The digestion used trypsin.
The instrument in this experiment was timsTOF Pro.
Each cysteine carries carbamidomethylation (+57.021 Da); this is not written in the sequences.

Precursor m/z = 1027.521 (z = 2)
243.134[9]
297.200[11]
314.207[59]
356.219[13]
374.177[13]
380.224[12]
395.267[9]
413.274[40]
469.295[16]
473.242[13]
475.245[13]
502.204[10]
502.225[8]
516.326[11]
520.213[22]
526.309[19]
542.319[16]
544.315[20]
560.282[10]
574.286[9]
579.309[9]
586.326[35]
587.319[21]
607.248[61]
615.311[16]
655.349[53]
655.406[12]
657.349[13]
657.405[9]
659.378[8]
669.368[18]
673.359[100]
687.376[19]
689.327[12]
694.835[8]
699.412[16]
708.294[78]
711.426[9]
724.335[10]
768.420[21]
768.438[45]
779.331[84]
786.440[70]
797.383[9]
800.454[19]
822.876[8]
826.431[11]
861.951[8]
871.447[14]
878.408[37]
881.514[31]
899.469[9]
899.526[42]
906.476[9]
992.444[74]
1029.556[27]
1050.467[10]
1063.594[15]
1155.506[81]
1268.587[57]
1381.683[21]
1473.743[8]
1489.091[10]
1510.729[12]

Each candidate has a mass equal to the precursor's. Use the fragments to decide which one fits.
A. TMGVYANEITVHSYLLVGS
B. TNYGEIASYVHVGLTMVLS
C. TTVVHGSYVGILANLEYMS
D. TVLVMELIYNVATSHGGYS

Option D. The b and y ions that match come to 0 for A, 0 for B, 0 for C and 16 for D.

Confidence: high
Interpreted peaks:
243.134,int EL
314.207,b3
356.219,int ELI
374.177,int MEL
395.267,b4-H2O
413.274,b4
473.242,int LVME
502.204,y5-H2O
520.213,y5
526.309,b5-H2O
544.315,b5
607.248,y6
655.349,b6-H2O
673.359,b6
708.294,y7
768.438,b7-H2O
779.331,y8
786.440,b7
878.408,y9
881.514,b8-H2O
899.526,b8
992.444,y10
1155.506,y11
1268.587,y12
1381.683,y13
1510.729,y14